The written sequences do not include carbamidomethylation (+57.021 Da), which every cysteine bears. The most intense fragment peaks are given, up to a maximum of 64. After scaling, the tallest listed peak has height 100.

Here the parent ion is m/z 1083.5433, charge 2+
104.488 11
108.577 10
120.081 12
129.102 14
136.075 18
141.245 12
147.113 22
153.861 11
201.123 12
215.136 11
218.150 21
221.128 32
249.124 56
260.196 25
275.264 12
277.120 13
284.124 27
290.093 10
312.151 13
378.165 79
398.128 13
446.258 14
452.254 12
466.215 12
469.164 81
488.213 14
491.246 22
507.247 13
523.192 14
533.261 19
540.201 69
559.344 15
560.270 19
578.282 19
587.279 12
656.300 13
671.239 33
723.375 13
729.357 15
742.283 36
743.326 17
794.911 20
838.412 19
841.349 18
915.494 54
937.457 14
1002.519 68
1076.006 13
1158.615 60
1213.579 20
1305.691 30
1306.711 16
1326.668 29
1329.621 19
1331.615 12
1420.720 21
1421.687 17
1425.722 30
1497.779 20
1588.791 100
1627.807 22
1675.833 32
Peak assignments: 147.11 (y1), 260.20 (y2), 446.26 (y4), 559.34 (y5), 915.49 (y8), 1002.52 (y9), 1158.62 (y11), 1305.69 (y12), 1420.72 (y13), 1588.79 (y15), 794.91 (y15^2), 1675.83 (y16), 838.41 (y16^2), 249.12 (b2), 378.17 (b3), 491.25 (b4), 578.28 (b5), 129.10 (y1-18), 560.27 (b5-18), 221.13 (a2), 201.12 (int. LS), 277.12 (int. FE), 284.12 (int. PAD), 488.21 (int. PADFG), 587.28 (int. PADFGV), 120.08 (immonium F)
Best match: TFELSPADFGVSPCVLADIK
Conf.: near certain
Other contenders: none close
PTMs: only the fixed ones; Chemical formula: C98H152N22O31S; Mass error: +0.3 ppm; Intensity explained: 53%; Bonds covered: 13 of 19

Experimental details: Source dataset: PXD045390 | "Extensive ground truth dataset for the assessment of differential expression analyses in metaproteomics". Cleavage enzyme: trypsin. Precursors were fragmented using HCD; instrument: Orbitrap Exploris 480.